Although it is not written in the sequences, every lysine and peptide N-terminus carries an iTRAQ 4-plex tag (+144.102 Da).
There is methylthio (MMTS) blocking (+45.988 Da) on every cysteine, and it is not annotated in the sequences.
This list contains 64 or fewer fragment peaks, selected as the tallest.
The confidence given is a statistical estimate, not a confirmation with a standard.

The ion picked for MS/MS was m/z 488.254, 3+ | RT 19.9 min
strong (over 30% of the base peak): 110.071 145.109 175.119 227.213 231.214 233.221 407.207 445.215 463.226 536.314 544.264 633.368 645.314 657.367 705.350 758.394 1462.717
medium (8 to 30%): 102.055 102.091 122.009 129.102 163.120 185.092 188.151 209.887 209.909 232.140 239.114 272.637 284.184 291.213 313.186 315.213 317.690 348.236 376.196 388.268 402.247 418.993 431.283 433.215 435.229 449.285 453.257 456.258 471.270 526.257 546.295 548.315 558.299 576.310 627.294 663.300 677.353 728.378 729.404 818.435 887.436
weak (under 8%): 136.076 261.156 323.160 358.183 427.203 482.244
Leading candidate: SGSSLELTHTMR [0.99]
Calculated mass: 1461.7368 Da
Intensity explained: 48%
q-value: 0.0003
Fragment annotation: b6 = 705.350 | y5 = 645.314 | y4 = 544.264 | b4 = 463.226 | H immonium = 110.071 | b4-H2O = 445.215 | y1 = 175.119 | y6 = 758.394 | y3 = 407.207 | intact tag = 145.109 | b5 = 576.310 | E immonium = 102.055 | y4-H2O = 526.257 | b5-H2O = 558.299 | y4²⁺ = 272.637 | y7 = 887.436 | int(TH) = 239.114 | a5 = 548.315 | b3 = 376.196 | a4 = 435.229 | b7 = 818.435 | a6 = 677.353 | b1 = 232.140 | y5²⁺ = 323.160 | b3-H2O = 358.183 | parent-H2O³⁺ = 482.244

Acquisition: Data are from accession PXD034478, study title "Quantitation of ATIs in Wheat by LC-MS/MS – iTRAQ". The study covers Triticum aestivum and Triticum turgidum subsp. durum. Conditions of this sample: material: wholemeal flour (grain); extract: total extractable protein (50% 1-propanol, Tris-HCl, DTT), tryptic peptides; itraq mix: control cultivar (114, 116) and ATI-silenced line (115, 117). The proteins had been digested by trypsin. Instrument of acquisition: Q Exactive HF.